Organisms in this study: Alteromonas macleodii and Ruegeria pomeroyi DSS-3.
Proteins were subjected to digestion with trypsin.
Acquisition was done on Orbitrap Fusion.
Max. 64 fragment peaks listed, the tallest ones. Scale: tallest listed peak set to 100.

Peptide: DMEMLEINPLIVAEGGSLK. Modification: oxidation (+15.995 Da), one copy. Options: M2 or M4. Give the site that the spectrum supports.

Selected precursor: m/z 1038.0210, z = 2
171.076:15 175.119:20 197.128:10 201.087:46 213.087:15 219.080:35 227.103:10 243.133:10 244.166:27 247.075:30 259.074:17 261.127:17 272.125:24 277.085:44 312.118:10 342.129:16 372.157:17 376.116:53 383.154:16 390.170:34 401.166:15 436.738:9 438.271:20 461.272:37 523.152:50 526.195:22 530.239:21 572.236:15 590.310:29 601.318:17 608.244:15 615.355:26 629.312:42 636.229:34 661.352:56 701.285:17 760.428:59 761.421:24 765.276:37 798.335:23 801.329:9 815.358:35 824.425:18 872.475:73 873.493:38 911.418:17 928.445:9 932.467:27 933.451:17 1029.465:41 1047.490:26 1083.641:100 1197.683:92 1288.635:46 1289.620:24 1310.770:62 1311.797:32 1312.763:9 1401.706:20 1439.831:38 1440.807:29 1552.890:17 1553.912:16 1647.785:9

There is a fit between b2 at 247.075 and b3 at 376.116 and M4, and none between b2 at 247.075 and b3 at 376.116 and M2. Site assignment: M4 (DMEM(+15.99)LEINPLIVAEGGSLK).

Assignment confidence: 0.99
Fragment annotation: internal-AE = 201.087 | a2 = 219.080 | internal-LE = 243.133 | b2 = 247.075 | internal-EM(+15.99)-H2O = 259.074 | internal-M(+15.99)L = 261.127 | internal-EM(+15.99) = 277.085 | internal-EM(+15.99)L-H2O = 372.157 | b3 = 376.116 | internal-EM(+15.99)L = 390.170 | internal-INPL = 438.271 | y5 = 461.272 | b4 = 523.152 | b5-CH4SO = 572.236 | y6 = 590.310 | a5 = 608.244 | b5 = 636.229 | y7 = 661.352 | b6-CH4SO = 701.285 | y8 = 760.428 | b6 = 765.276 | y9 = 873.493 | y11 = 1083.641 | y12 = 1197.683 | y13 = 1310.770 | y15 = 1552.890